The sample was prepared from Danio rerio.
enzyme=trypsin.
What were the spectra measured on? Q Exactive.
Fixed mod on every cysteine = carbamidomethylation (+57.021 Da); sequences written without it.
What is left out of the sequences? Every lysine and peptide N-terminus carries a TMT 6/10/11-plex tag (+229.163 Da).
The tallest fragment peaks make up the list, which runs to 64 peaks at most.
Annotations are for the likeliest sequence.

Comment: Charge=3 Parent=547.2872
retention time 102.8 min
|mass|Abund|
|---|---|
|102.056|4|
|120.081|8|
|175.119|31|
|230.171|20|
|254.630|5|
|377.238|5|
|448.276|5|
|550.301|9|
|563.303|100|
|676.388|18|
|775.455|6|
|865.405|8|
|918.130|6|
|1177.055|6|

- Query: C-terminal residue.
  Arginine (R)

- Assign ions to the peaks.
  175.119 [y1], 550.301 [y4], 865.405 [y7], 377.238 [b1], 448.276 [b2], 563.303 [b3], 676.388 [b4], 775.455 [b5], 102.056 [immonium E], 120.081 [immonium F], 230.171 [intact tag]

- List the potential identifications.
  FADLVAEDFIDR
Chance of being right: 99%

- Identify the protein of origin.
  Collagen alpha-2(VI) chain (col6a2, A0A8M9PVL2), residues 859 to 870.

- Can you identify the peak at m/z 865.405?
  Peak m/z 865.405 -> y7: the last 7 residues (AEDFIDR), charge 1+.

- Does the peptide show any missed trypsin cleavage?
  No missed cleavages.